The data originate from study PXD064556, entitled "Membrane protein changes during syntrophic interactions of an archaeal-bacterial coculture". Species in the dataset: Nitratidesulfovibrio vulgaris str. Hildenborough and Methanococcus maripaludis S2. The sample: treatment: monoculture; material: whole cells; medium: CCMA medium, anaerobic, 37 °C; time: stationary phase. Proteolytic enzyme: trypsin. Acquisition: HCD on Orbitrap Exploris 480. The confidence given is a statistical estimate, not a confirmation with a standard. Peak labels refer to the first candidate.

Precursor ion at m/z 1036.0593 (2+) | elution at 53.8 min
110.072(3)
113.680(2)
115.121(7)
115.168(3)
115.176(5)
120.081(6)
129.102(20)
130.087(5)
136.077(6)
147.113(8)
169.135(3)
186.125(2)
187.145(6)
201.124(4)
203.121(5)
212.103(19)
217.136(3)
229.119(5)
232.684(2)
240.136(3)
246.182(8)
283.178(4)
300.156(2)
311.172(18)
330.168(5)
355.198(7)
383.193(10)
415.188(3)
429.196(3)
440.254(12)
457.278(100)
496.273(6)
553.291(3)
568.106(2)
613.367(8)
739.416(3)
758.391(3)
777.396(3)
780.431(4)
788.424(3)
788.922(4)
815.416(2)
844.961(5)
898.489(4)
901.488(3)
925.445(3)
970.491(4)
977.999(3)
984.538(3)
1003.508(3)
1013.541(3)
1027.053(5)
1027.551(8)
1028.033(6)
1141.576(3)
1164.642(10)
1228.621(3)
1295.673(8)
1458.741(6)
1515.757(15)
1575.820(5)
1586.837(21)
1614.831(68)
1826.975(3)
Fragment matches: 457.28 = y4, 1614.83 = b15, 1586.84 = a15, 129.10 = y1-H2O, 212.10 = internal-PN, 311.17 = internal-VPN, 1515.76 = b14, 440.25 = y4-NH3, 1164.64 = b11, 383.19 = b4, 147.11 = y1, 1295.67 = b12, 1027.55 = precursor-NH3^2+, 613.37 = y6, 246.18 = y2, 355.20 = a4, 136.08 = imm. Y, 496.27 = b5, 1458.74 = b13, 1575.82 = y14, 844.96 = y15^2+, 130.09 = y1-NH3, 1027.05 = precursor-H2O^2+, 788.92 = y14^2+ 13C, 780.43 = b8, 788.42 = y14^2+, 901.49 = y16^2+, 758.39 = b14^2+, 553.29 = b6
ID: [Gln->pyro-Glu]-QSAIIGNILRDMYGVPNVK - 99%
Modifications: cyclisation to pyroglutamate on the N-terminus
Precursor error: +5.2 ppm
Intensity explained: 76%
Bond coverage: 12 of 18
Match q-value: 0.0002
Protein match: Small ribosomal subunit protein uS15 (rps15, Q6LWX5)
Protein's organism: Methanococcus maripaludis
Neutral mass: 2070.104 Da